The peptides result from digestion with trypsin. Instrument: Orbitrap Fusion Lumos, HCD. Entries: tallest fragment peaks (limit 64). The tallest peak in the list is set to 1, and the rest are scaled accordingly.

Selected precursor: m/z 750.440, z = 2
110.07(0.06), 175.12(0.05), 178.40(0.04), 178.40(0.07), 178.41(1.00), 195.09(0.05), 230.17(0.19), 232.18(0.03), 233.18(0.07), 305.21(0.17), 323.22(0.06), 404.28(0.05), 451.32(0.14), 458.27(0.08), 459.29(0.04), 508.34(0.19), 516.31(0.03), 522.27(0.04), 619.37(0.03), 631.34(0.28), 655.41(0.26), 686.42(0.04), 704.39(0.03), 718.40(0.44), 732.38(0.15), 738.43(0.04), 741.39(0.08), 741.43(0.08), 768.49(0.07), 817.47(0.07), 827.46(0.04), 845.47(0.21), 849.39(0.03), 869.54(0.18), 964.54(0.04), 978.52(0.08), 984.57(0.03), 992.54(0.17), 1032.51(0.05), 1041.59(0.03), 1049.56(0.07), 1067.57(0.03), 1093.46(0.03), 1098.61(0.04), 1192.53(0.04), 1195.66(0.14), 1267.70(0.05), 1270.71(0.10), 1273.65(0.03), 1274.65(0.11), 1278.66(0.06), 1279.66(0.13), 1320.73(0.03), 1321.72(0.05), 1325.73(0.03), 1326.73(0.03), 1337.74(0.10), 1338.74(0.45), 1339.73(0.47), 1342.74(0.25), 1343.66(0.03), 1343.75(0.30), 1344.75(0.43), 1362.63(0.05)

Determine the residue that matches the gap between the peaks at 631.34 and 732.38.
Delta = 101.04; match: threonine (T) (residue mass 101.05).

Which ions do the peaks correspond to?
  451.32 y1 +K(tmtpro)
  508.34 y2 +G
  655.41 y3 +F
  768.49 y4 +I
  869.54 y5 +T
  984.57 y6 +D
  1041.59 y7 +G
  1098.61 y8 +G
  459.29 b2 +(tmtpro)-PG
  516.31 b3 +G
  631.34 b4 +D
  732.38 b5 +T
  845.47 b6 +I
  992.54 b7 +F
  1049.56 b8 +G
  827.46 b6-H2O
  704.39 a5
  817.47 a6
  964.54 a7
  741.43 parent-H2O²⁺
  305.21 tag ion

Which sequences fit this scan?
- (tmtpro)-PGGDTIFGK(tmtpro)	0.90

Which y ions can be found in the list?
y1, y2, y3, y4, y5, y6, y7 and y8.

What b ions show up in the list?
b2, b3, b4, b5, b6, b7 and b8.

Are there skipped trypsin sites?
No missed sites.